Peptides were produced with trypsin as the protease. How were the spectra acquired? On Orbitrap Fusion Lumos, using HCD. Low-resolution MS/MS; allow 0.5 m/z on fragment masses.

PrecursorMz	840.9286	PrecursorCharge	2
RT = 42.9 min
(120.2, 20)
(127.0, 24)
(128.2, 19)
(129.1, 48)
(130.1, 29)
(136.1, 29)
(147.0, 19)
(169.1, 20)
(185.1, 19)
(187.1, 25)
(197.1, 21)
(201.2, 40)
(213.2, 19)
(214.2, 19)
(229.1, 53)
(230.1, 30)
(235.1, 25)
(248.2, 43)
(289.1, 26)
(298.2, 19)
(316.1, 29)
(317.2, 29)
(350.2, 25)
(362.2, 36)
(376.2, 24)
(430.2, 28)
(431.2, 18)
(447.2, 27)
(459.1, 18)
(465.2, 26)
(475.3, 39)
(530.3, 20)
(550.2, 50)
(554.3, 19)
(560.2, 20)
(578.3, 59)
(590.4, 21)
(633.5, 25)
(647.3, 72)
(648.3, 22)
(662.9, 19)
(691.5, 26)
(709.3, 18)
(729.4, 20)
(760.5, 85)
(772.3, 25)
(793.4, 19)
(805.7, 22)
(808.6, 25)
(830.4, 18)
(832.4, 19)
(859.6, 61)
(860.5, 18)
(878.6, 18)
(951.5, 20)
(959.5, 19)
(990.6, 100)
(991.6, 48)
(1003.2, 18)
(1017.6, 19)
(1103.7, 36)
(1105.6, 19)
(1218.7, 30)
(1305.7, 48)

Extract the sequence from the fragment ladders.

The precursor's neutral mass is 1679.843 Da, given m/z 840.9286 and charge 2+.

y series, read from the C-terminus, starting from water plus a proton (19.018):
y1 147.0: +128.0 = K/Q
y2 248.2: +101.2 = T
y3 362.2: +114.0 = N
y4 475.3: +113.1 = L/I
y5 590.4: +115.1 = D
y6 647.3: +56.9 = G
y7 760.5: +113.2 = L/I
y8 859.6: +99.1 = V
y9 990.6: +131.0 = M
y10 1103.7: +113.1 = L/I
y11 1218.7: +115.0 = D
y12 1305.7: +87.0 = S
What remains between the final y ion and the whole peptide (MH+)? 375.1 = an unassigned stretch

b series (read from the N-terminus; start 1.007, a proton):
b2 229.1: +228.1 = possibly D + L/I, or E + V, or M + P, or N + N
b3 376.2: +147.1 = F
b5 578.3: +202.1 = possibly A + M, or C + V, or D + S, or T + T

Together the steps give {228.1}FSDLMVLGDLNT(K/Q), with each open stretch written as its mass. I and L are not distinguished.

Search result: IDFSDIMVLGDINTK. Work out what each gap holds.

228.1 = ID (calculated 228.111)
Total: 1679.844 Da calculated, 1679.843 Da from the precursor.

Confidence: very strong
Explained peaks:
120.2,immonium F
129.1,y1-H2O
147.0,y1
201.2,a2
229.1,b2
248.2,y2
362.2,y3
376.2,b3
430.2,y8++
475.3,y4
560.2,b5-H2O
578.3,b5
590.4,y5
647.3,y6
648.3,y6 iso1
760.5,y7
859.6,y8
860.5,y8 iso1
990.6,y9
991.6,y9 iso1
1103.7,y10
1218.7,y11
1305.7,y12